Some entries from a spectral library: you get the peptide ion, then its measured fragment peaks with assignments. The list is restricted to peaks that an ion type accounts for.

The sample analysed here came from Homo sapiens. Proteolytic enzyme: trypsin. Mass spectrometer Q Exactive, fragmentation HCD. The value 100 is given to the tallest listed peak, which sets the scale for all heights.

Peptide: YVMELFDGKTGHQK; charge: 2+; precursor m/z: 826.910
{104.053, 10} "imm M"
{129.102, 12} "y1-H2O"
{136.076, 56} "imm Y"
{147.112, 5} "y1"
{231.116, 6} "int VM"
{233.095, 10} "int ME-CO"
{235.144, 100} "a2"
{257.161, 9} "y2-H2O"
{258.145, 14} "y2-NH3"
{261.090, 49} "int ME"
{263.139, 91} "b2"
{275.171, 10} "y2"
{360.158, 10} "int VME"
{374.174, 26} "int MEL"
{394.179, 17} "b3"
{412.230, 10} "y3"
{469.251, 15} "y4"
{473.243, 5} "int VMEL"
{495.227, 11} "a4"
{509.259, 6} "y9 2+"
{523.221, 30} "b4"
{565.800, 14} "y10 2+"
{570.299, 25} "y5"
{621.317, 5} "y11-H2O 2+"
{630.321, 11} "y11 2+"
{686.836, 5} "y12-H2O 2+"
{687.333, 5} "y12-NH3 2+"
{695.841, 34} "y12 2+"
{698.394, 5} "y6"
{737.406, 5} "y7-H2O"
{745.376, 5} "y13 2+"
{745.879, 6} "y13 2+ isotope"
{755.415, 55} "y7"
{817.902, 6} "precursor-H2O 2+"
{818.404, 7} "precursor-H2O 2+ isotope"
{852.433, 6} "y8-H2O"
{853.419, 5} "y8-NH3"
{870.441, 54} "y8"
{999.498, 11} "y9-H2O"
{1017.509, 89} "y9"
{1112.585, 5} "y10-H2O"
{1113.565, 7} "y10-NH3"
{1130.593, 49} "y10"
{1241.625, 8} "y11-H2O"
{1259.635, 29} "y11"
{1378.646, 7} "b12"
{1390.677, 39} "y12"
Chance of being right: 0.99

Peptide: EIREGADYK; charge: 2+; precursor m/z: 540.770
{102.055, 1} "a1"
{129.102, 25} "y1-H2O"
{130.086, 15} "y1-NH3"
{136.076, 18} "imm Y"
{147.113, 25} "y1"
{215.139, 3} "a2"
{292.165, 6} "y2-H2O"
{293.150, 2} "b5 2+"
{310.176, 48} "y2"
{399.234, 2} "b3"
{425.202, 1} "y3"
{476.248, 6} "y8 2+"
{531.763, 7} "precursor-H2O 2+"
{553.263, 1} "y5"
{567.286, 1} "b5-H2O"
{628.340, 2} "a6"
{638.325, 2} "b6-H2O"
{656.335, 3} "b6"
{682.302, 1} "y6"
{753.350, 11} "b7-H2O"
{771.361, 100} "b7"
{821.377, 1} "y7-NH3"
{838.404, 1} "y7"
{906.429, 2} "a8"
{916.415, 2} "b8-H2O"
{934.424, 11} "b8"
Chance of being right: 0.99